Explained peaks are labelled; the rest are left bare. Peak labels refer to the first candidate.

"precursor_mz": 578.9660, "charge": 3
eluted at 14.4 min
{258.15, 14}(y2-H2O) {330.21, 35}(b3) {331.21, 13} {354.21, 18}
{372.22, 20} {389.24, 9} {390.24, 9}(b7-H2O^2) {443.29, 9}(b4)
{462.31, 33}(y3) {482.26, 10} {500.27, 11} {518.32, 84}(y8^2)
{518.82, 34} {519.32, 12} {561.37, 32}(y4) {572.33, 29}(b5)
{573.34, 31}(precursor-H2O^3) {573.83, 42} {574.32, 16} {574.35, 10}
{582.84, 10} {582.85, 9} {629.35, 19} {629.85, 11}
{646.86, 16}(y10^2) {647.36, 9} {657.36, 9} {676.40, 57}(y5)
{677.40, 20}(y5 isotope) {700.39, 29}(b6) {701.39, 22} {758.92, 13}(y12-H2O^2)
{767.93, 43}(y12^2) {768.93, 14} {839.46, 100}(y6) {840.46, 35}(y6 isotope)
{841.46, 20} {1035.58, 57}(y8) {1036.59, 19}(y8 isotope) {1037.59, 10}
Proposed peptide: TVEIEQPVYDVK[Carboxymethyl]TR (prob. 70%)

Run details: Sample source (organism): Saccharomyces cerevisiae. Digestion: trypsin. Fragment tolerance: 0.5 m/z.